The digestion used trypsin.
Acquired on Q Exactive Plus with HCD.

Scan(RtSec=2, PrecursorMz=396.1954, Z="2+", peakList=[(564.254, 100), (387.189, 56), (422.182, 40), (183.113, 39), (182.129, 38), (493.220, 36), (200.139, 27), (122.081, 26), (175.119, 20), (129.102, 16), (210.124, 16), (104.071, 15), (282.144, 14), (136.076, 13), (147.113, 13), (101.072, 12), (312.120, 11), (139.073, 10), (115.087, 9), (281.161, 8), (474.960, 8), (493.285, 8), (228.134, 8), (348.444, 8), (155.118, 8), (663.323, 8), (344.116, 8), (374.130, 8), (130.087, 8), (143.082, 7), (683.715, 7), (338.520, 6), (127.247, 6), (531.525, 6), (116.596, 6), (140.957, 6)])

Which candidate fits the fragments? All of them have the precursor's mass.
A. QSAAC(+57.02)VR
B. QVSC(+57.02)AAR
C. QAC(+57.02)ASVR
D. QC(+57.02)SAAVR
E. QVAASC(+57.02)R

Choose E, QVAASC(+57.02)R.

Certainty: almost certain
Peaks accounted for: 101.07 -> a1, 115.09 -> AA-CO internal, 143.08 -> AA internal, 175.12 -> y1, 200.14 -> a2, 210.12 -> b2-H2O, 228.13 -> b2, 281.16 -> b3-H2O, 282.14 -> b3-NH3, 387.19 -> parent-H2O++, 422.18 -> y3, 493.22 -> y4, 564.25 -> y5, 663.32 -> y6